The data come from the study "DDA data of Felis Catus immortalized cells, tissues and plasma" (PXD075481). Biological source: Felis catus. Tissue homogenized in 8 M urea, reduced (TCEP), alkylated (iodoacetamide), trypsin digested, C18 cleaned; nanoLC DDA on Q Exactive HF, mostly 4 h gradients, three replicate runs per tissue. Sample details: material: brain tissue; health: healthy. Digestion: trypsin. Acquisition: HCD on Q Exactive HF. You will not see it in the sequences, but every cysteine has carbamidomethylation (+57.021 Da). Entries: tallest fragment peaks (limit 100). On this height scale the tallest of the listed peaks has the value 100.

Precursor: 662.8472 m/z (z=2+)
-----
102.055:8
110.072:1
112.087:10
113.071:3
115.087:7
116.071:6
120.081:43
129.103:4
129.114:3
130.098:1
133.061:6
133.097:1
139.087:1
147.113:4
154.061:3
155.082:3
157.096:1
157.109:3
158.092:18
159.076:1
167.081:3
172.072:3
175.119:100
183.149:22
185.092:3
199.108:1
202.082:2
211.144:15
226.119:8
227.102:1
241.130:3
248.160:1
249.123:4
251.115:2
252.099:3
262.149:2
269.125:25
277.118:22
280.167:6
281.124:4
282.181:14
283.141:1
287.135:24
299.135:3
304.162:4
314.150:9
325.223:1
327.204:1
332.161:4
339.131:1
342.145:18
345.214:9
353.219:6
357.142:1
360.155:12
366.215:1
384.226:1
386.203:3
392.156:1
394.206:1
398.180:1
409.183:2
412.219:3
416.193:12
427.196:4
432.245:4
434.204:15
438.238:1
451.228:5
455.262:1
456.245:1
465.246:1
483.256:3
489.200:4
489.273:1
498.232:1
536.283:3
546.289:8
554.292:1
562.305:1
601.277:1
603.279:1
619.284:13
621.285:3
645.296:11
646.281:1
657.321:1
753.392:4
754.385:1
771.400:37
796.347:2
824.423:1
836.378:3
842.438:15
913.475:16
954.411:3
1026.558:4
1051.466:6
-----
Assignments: 129.10 (y1-H2O) | 147.11 (y1) | 202.08 (b3) | 248.16 (y2) | 281.12 (b4-H2O) | 299.14 (b4) | 327.20 (y3-H2O) | 345.21 (y3) | 384.23 (a5) | 386.20 (y8(2+)) | 394.21 (b5-H2O) | 412.22 (b5) | 432.25 (y4) | 455.26 (a6) | 465.25 (b6-H2O) | 483.26 (b6) | 536.28 (b7-H2O) | 546.29 (y6) | 554.29 (b7) | 562.31 (y12(2+)) | 657.32 (y7-NH3) | 753.39 (y8-H2O) | 771.40 (y8) | 824.42 (y9-H2O) | 842.44 (y9) | 913.48 (y10) | 1026.56 (y11)
Peptide: GGSPLAAPQGGSPTK 99%
Chemical formula: C56H93N17O20
Mass error: +1.2 ppm
Share of listed intensity explained: 20%
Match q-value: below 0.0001
Source protein: Catenin delta 2 (CTNND2, A0ABI7XRI5)
Taxon: Felis catus
Observed mass: 1323.680 Da
Order not fixed by the main ion series: G1-S3, P8-Q9